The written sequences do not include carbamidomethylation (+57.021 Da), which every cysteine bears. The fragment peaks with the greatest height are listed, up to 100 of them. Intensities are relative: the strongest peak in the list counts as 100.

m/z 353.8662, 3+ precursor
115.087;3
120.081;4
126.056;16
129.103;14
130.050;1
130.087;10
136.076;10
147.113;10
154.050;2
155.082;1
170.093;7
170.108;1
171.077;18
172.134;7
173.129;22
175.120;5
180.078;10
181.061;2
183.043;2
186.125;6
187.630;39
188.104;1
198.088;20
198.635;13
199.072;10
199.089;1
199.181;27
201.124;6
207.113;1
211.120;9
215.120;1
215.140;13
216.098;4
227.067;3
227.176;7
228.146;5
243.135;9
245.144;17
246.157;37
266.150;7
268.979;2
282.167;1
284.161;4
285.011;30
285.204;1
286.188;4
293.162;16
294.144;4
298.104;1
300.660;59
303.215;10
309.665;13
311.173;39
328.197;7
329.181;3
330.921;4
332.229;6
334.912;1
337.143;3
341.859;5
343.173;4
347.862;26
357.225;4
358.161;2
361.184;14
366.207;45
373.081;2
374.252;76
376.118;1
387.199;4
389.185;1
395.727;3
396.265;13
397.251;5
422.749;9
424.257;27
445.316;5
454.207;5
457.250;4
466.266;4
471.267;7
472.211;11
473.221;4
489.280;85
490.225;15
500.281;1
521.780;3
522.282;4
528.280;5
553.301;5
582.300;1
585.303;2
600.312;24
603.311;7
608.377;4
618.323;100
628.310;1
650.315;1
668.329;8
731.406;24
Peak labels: 129.103: y1-H2O+, 130.087: y1-NH3+, 147.113: y1+, 173.129: internal SL-CO, 187.630: y3++, 188.104: a2+, 198.088: b2-H2O+, 199.072: b2-NH3+, 199.089: b2-H2O+ isotope, 199.181: internal LI-CO, 201.124: internal SL, 215.140: internal IE-CO, 216.098: b2+, 227.176: internal LI, 228.146: internal AR, 243.135: internal IE, 245.144: y4++, 282.167: y7+++, 285.204: y2-H2O+, 286.188: y2-NH3+, 300.660: y5-H2O++, 303.215: y2+, 309.665: y5++, 311.173: b3-H2O+, 329.181: b3+, 343.173: internal DAR, 347.862: precursor-H2O+++, 357.225: y3-NH3+, 358.161: internal IED, 366.207: y6++, 374.252: y3+, 422.749: y7++, 424.257: b4-H2O+, 466.266: y8++, 471.267: y4-H2O+, 489.280: y4+, 553.301: b5-H2O+, 600.312: y5-H2O+, 618.323: y5+, 668.329: b6-H2O+, 731.406: y6+
Leading candidate: QSLIEDARK (0.99)
Mods: none
Calculated mass: 1058.5720 Da
Mass error: +4.5 ppm
Share of listed intensity explained: 68%
Backbone bonds with an ion: 8 of 8
Taxon: Homo sapiens
Measured neutral mass: 1058.577 Da
Order not shown by the fragments: none

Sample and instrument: Source species: Homo sapiens. enzyme=trypsin. Precursors were fragmented using HCD.